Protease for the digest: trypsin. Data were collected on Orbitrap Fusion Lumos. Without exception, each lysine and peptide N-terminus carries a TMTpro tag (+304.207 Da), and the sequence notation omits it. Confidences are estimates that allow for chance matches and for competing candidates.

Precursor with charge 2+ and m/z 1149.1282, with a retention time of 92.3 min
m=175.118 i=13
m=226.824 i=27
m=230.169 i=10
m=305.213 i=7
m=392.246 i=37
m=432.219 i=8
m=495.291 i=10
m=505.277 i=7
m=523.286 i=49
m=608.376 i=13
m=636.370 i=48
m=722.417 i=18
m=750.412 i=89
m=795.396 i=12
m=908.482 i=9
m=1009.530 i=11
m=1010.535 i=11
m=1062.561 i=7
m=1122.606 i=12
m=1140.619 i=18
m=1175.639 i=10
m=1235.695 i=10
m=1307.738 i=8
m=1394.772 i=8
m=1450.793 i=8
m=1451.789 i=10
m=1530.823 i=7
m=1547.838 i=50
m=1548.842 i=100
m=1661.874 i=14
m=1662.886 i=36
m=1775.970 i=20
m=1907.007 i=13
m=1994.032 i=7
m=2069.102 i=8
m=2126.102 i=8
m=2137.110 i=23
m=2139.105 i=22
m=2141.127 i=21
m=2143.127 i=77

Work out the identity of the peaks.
[(175.12, "y(1)"), (432.22, "y(4)"), (795.40, "y(7)"), (908.48, "y(8)"), (1009.53, "y(9)"), (1122.61, "y(10)"), (1235.70, "y(11)"), (1450.79, "y(14)"), (1547.84, "y(15)"), (1661.87, "y(16)"), (392.25, "b(1)"), (523.29, "b(2)"), (636.37, "b(3)"), (750.41, "b(4)"), (1062.56, "b(8)"), (1175.64, "b(9)"), (1530.82, "y(15)-NH3"), (495.29, "a(2)"), (608.38, "a(3)"), (722.42, "a(4)"), (1140.62, "parent-NH3^2"), (305.21, "whole tag"), (1010.54, "y(9) iso1"), (1451.79, "y(14) iso1")]

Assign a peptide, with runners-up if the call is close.
* SMLNPGSALLTLSYLGAER [confident, 99%]

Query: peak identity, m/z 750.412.
What appears at m/z 750.412 is b(4), namely the first 4 residues (SMLN), charge 1+.

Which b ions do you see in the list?
b1, b2, b3, b4, b8 and b9.